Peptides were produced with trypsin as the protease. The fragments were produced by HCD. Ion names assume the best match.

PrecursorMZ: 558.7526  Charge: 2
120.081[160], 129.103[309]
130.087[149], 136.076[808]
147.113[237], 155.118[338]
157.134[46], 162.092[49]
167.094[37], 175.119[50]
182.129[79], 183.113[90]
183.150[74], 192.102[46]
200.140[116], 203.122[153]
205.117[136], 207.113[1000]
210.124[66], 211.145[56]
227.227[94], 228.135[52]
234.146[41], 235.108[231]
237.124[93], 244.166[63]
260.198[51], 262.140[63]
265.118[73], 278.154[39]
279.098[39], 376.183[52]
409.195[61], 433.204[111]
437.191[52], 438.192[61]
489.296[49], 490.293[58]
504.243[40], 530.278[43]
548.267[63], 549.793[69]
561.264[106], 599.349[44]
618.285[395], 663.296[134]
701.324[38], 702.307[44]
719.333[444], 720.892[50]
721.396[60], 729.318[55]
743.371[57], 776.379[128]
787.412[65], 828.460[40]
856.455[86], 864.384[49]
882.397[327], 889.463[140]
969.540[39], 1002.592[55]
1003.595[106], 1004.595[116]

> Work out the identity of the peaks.
  207.11 a2
  136.08 imm(Y)
  719.33 y8
  618.29 y7
  882.40 y9
  129.10 y1-H2O
  147.11 y1
  235.11 b2
  120.08 imm(F)
  130.09 y1-NH3
  433.20 y4
  561.26 y6
  237.12 int. YT-CO
  265.12 int. YT
  262.14 y2
  376.18 y3
  864.38 y9-H2O
  702.31 y8-NH3
  504.24 y5
  701.32 y8-H2O

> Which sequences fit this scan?
SFYTGGAGNDK
Est. probability: 99%
Also possible: none close

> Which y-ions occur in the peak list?
y1, y2, y3, y4, y5, y6, y7, y8 and y9.

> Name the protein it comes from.
Probable ATP-dependent RNA helicase DDX4 isoform X1 (ddx4, A0AC58GIH0), residues 112 to 122.

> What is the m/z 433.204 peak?
That's y4 at m/z 433.204, in other words the last 4 residues (GNDK), charge 1+.